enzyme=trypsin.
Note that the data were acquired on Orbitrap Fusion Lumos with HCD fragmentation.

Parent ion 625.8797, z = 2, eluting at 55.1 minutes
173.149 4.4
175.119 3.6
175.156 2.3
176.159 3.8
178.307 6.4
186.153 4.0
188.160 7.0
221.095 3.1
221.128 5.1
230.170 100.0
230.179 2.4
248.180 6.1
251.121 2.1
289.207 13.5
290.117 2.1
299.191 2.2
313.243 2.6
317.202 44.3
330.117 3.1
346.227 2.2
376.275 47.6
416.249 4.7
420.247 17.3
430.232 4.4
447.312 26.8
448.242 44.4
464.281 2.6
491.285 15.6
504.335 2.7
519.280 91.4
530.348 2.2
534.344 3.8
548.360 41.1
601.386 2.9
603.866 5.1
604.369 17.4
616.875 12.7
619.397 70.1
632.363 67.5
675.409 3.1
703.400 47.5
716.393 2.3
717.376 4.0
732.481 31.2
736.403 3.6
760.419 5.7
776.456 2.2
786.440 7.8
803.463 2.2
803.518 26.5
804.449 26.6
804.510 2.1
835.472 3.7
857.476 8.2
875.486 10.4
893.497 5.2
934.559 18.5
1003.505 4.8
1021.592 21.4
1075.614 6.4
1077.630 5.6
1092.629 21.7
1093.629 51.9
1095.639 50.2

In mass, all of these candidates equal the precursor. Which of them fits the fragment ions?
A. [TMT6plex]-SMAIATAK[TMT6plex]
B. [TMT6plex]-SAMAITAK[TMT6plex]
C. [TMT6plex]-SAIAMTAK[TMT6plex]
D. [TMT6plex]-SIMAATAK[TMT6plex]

A ([TMT6plex]-SMAIATAK[TMT6plex]). Matched b and y fragment ions: 14 for A, 10 for B, 8 for C and 10 for D.

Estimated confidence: 99%
Assignments: 230.170 [cleaved tag], 289.207 [a1], 317.202 [b1], 376.275 [y1], 420.247 [a2], 430.232 [b2-H2O], 447.312 [y2], 448.242 [b2], 491.285 [a3], 519.280 [b3], 530.348 [y3-H2O], 548.360 [y3], 601.386 [y4-H2O], 604.369 [a4], 616.875 [precursor-H2O^2], 619.397 [y4], 632.363 [b4], 675.409 [a5], 703.400 [b5], 732.481 [y5], 776.456 [a6], 786.440 [b6-H2O], 803.518 [y6], 804.449 [b6], 857.476 [b7-H2O], 875.486 [b7], 934.559 [y7]